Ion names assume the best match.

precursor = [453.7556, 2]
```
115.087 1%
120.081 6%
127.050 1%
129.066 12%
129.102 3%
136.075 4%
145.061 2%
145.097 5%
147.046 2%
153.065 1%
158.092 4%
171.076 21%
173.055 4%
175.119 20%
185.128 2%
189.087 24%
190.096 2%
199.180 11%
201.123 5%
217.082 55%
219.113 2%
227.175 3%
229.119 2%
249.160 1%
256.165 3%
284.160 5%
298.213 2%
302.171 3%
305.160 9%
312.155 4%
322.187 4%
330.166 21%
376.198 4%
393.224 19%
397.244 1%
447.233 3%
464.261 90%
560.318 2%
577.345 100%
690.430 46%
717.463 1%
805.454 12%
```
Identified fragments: y1 at 175.12, y2 at 322.19, y3 at 393.22, y4 at 464.26, y5 at 577.35, y6 at 690.43, y7 at 805.45, b2 at 217.08, b3 at 330.17, y1-NH3 at 158.09, y2-NH3 at 305.16, y3-NH3 at 376.20, y4-NH3 at 447.23, y5-NH3 at 560.32, b3-H2O at 312.16, a2 at 189.09, a3 at 302.17, LA internal at 185.13, IL-CO internal at 199.18, DI-CO internal at 201.12, AF internal at 219.11, IL internal at 227.18, DI internal at 229.12, LAA internal at 256.17, ILA internal at 298.21, imm(F) at 120.08
Plausible peptides: {"TDILAAFR": "secure, 99%"}
Monoisotopic mass: 905.4971 Da | Intensity explained: 87% | Backbone bonds with an ion: 7 of 7 | Order not shown by the fragments: none

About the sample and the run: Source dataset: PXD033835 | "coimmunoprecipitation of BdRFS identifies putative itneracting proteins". The sample was taken from Brachypodium distachyon. Co-IP eluates run briefly on 12.5% SDS-PAGE, excised as single band, reduced, alkylated, in-gel trypsin digested; nanoLC on C18 PepMap 25 cm, 30 min gradient; Q Exactive HF-X top-15 DDA with HCD. The sample: material: leaf; health: healthy; extract: co-immunoprecipitation eluate, in-gel trypsin digest. Enzyme used for proteolysis: trypsin. Note that fragments of known charge are reported as if singly charged.